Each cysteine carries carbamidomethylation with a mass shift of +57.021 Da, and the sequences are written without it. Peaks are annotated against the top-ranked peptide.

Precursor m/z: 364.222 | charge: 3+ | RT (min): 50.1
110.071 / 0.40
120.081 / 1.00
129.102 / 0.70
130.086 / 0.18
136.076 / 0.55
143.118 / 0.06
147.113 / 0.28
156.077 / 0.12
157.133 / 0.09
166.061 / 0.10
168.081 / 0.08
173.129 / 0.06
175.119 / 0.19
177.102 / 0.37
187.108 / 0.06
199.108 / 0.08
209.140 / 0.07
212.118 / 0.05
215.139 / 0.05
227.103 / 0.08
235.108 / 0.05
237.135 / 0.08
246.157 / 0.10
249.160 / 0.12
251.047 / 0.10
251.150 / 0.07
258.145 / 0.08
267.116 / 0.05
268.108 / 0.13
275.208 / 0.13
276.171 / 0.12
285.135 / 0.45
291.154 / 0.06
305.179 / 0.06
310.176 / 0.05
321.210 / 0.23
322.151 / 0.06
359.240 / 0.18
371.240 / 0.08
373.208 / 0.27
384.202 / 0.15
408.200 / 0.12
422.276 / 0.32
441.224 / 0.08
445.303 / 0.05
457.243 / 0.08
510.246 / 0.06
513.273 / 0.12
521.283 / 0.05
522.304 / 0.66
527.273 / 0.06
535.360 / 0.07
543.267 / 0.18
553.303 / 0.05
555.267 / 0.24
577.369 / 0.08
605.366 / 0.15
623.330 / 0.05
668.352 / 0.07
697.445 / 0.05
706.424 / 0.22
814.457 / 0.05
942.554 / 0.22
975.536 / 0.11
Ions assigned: 129.10 y1-18; 130.09 y1-17; 136.08 immonium Y; 147.11 y1; 187.11 y3^2; 258.15 y2-18; 373.21 y3; 577.37 a5; 605.37 b5
Candidate: KIISYLPEK
Assignment confidence: 0.85
Modified residues: none; Neutral mass: 1089.644 Da

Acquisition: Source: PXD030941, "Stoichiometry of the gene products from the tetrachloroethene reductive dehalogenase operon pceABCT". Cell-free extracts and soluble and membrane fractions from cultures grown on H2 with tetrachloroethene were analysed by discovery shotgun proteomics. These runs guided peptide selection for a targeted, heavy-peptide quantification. Protein digestion was performed with trypsin. What were the spectra measured on? Orbitrap Exploris 480.